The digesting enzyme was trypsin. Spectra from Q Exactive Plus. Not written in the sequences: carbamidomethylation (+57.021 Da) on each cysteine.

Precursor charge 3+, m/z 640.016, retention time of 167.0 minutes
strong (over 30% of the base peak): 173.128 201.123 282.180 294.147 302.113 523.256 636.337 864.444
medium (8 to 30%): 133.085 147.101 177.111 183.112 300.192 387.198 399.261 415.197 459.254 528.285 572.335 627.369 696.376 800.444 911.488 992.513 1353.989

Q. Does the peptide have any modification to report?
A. Reportable modification: yes; oxidation on M15.

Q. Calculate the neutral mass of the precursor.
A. Evaluating 3 × (m/z − 1.00728) gives 1917.026 Da.

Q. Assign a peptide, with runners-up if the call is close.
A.
  VTVVIDWLQDILTQM[Oxidation]K (99%)

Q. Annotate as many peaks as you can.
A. a2 173.128, b2-H2O 183.112, b2 201.123, b3-H2O 282.180, y2 294.147, b3 300.192, int DW 302.113, b4 399.261, int IDW 415.197, y4-CH4SO 459.254, y4 523.256, y5-CH4SO 572.335, b6 627.369, y5 636.337, y7 864.444, y8 992.513

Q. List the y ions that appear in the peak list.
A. y2, y4, y5, y7 and y8.

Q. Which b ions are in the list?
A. b2, b3, b4 and b6.

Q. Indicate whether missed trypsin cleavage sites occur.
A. Zero missed sites.